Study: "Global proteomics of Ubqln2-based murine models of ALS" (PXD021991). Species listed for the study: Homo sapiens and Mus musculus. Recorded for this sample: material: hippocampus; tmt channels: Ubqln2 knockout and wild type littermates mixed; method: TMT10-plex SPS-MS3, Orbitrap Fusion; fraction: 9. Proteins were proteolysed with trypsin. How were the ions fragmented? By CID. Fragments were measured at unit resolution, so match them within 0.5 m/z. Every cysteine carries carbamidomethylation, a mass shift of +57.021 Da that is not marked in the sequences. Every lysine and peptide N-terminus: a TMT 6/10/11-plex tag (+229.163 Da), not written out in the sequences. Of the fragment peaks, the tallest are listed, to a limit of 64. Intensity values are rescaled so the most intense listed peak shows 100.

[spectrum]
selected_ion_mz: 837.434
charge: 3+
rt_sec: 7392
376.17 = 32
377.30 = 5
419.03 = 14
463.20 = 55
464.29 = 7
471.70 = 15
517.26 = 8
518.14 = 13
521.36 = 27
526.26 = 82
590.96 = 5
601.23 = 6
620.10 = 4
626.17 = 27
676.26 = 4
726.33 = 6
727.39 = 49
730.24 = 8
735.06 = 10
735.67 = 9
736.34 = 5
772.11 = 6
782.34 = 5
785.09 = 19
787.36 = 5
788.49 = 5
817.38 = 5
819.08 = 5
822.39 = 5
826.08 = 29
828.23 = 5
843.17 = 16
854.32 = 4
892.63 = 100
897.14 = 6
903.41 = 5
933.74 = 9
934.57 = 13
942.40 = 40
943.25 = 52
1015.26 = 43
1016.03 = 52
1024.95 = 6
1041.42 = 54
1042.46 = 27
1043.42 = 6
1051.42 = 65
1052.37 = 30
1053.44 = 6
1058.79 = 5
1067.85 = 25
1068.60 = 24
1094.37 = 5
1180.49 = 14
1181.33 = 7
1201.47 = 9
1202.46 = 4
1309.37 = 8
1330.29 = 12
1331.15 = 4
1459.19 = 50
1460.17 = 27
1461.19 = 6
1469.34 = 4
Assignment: GENLEAVVCEEPQVTYSK (secure)
Modified residues: only the fixed ones | Formula: C103[13C]8H178N24[15N]2O37S | Theoretical neutral mass: 2509.2776 Da | Share of listed intensity explained: 70% | Backbone bonds with an ion: 11 of 17 | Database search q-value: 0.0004 | Organism: Mus musculus | Neutral mass: 2509.280 Da
Ion assignments: b14++ 892.63, y7++ 526.26, y7 1051.42, y2 463.20, b8 1041.42, b15++ 943.25, y4 727.39, b16-H2O++ 1015.26, b7 942.40, y1 376.17, y7 13C 1052.37, b8++ 521.36, y3 or b4-NH3 626.17, b8 13C 1042.46, b17++ 1067.85, y11++ 785.09, b6 or b13++ 843.17, b7++ 471.70, y8 1180.49, y14++ 934.57, y10++ 735.06, b9 1201.47, b11++ 730.24, y8 13C 1181.33, y2 13C 464.29, b9++ 601.23, y10-H2O++ 726.33, b5 772.11, y1 13C 377.30, b9 13C 1202.46